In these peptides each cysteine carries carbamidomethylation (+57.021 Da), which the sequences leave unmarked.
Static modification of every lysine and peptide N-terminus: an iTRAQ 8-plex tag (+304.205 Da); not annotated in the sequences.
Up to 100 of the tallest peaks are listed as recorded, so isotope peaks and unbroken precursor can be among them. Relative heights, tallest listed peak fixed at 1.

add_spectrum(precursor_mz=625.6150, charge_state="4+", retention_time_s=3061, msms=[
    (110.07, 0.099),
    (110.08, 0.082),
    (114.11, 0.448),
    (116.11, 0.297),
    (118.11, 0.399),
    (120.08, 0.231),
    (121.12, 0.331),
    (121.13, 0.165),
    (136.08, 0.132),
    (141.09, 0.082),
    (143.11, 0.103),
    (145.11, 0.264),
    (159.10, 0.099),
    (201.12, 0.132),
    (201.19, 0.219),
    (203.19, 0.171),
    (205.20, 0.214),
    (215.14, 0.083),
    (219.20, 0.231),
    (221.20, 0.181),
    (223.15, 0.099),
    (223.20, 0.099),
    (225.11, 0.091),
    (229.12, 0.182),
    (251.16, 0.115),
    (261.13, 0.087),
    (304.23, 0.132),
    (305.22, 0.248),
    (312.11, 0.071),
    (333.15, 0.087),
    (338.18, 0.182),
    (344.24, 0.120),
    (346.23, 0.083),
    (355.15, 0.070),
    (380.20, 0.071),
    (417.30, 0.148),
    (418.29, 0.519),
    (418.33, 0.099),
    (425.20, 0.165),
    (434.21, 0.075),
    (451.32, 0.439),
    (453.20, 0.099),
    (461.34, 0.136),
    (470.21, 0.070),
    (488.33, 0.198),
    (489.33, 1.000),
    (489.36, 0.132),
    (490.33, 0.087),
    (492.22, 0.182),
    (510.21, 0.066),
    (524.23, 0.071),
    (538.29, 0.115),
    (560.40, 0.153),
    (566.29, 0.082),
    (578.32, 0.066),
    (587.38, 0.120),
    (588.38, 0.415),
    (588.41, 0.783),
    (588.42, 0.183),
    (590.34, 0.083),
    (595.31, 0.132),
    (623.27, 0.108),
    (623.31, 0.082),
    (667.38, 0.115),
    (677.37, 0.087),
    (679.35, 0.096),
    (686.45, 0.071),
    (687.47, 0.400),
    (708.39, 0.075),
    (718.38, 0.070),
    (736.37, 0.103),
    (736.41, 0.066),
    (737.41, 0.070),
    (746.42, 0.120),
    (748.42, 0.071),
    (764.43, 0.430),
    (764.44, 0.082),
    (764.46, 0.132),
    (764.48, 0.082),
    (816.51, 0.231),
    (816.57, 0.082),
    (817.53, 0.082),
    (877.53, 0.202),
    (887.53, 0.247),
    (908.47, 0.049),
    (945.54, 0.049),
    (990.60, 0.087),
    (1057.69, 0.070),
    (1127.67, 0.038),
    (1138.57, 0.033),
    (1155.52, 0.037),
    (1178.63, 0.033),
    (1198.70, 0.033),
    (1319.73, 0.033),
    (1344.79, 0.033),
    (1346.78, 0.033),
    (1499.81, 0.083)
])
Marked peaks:
- reporter, 114.11
- reporter, 116.11
- reporter, 118.11
- reporter, 121.12
- int SHL, 338.18
- b(1)+, 418.29
- y(1)+, 451.32
- a(2)+, 461.34
- b(2)+, 489.33
- b(2)+ 13C, 490.33
- a(3)+, 560.40
- b(3)+, 588.41
- y(3)+, 667.38
- b(4)+, 687.47
- b(12)-H2O++, 746.42
- y(4)+, 764.44
- b(5)+, 816.51
- y(5)+, 877.53
- y(6)+, 990.60
- y(7)+, 1127.67
- y(11)+, 1499.81
Top hit: LAVVEALGPMSHLLPSEK, 0.99
PTMs: only the fixed ones | Monoisotopic mass: 2498.4392 Da | Precursor error: -3.3 ppm | Bonds covered: 12 of 17 | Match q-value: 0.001 | Source protein: Maestro heat like repeat family member 1 (MROH1, A0ABI7VTE4) | Organism: Felis catus | Order taken from the database: A6-L7, G8-S11, S16-E17

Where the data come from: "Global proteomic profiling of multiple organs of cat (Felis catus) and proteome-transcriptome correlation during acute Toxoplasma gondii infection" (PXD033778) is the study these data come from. Origin (species): Felis catus. Sample details: time: 7 days post-infection. Cleavage enzyme: trypsin. Data acquired on TripleTOF 5600.